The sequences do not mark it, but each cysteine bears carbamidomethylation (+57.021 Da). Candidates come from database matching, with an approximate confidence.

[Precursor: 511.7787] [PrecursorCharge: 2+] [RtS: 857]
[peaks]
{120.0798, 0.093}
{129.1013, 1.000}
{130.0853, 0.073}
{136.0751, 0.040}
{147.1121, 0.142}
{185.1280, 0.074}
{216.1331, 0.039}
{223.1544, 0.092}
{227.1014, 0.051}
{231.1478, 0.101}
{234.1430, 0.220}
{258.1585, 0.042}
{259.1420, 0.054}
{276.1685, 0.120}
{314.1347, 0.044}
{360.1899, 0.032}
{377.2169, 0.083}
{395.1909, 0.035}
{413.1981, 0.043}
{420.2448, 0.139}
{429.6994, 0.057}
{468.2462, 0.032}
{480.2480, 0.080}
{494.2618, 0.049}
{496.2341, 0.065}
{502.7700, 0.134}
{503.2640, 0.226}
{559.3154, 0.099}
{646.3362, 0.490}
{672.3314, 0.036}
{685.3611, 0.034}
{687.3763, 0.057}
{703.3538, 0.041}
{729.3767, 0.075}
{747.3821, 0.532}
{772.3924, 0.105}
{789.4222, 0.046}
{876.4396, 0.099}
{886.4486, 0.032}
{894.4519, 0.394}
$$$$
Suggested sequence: KFTPESVSK
Assignment confidence: 99%
Monoisotopic mass: 1021.5444 Da
Precursor mass error: -1.5 ppm
Share of listed intensity explained: 82%
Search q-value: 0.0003
Matched peaks:
  147.1121 y(1)
  234.1430 y(2)
  420.2448 y(4)
  646.3362 y(6)
  747.3821 y(7)
  894.4519 y(8)
  276.1685 b(2)
  377.2169 b(3)
  876.4396 b(8)
  129.1013 y(1)-H2O
  130.0853 y(1)-NH3
  216.1331 y(2)-H2O
  729.3767 y(7)-H2O
  258.1585 b(2)-H2O
  259.1420 b(2)-NH3
  360.1899 b(3)-NH3
  672.3314 b(6)-H2O
  772.3924 b(7)-NH3
  502.7700 precursor-H2O 2+
  503.2640 precursor-NH3 2+
  227.1014 int PE
  314.1347 int PES
  413.1981 int PESV
  120.0798 F immonium

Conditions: Protein cleavage by trypsin. Data were collected with HCD fragmentation on Orbitrap Exploris 480.